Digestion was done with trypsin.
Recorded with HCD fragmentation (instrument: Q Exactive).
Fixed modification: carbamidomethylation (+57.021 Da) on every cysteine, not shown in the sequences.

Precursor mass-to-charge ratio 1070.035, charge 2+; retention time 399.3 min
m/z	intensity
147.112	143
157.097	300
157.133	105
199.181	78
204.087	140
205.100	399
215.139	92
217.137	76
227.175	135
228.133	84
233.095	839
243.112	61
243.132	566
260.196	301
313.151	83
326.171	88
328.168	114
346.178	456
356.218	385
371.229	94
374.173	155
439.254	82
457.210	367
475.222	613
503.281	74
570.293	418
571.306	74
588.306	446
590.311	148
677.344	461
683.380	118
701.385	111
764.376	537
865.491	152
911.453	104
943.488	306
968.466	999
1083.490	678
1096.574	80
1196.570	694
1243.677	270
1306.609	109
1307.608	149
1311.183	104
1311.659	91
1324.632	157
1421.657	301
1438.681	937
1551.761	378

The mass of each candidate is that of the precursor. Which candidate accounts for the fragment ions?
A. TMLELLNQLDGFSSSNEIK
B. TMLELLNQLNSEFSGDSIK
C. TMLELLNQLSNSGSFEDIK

Answer: A

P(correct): 99%
Fragment matches:
y1	147.112
internal-LL-CO	199.181
a2	205.100
internal-LE-CO	215.139
internal-LL	227.175
internal-LN	228.133
b2	233.095
internal-LE	243.132
y2	260.196
b3-H2O	328.168
b3	346.178
internal-LEL	356.218
y3-H2O	371.229
internal-MLE	374.173
b4-H2O	457.210
b4	475.222
y4	503.281
b5-H2O	570.293
b5	588.306
y5	590.311
y6	677.344
b6-H2O	683.380
b6	701.385
y7	764.376
b8	943.488
y9	968.466
y10	1083.490
y11	1196.570
y12-NH3	1307.608
y12	1324.632
y13-NH3	1421.657
y13	1438.681
y14	1551.761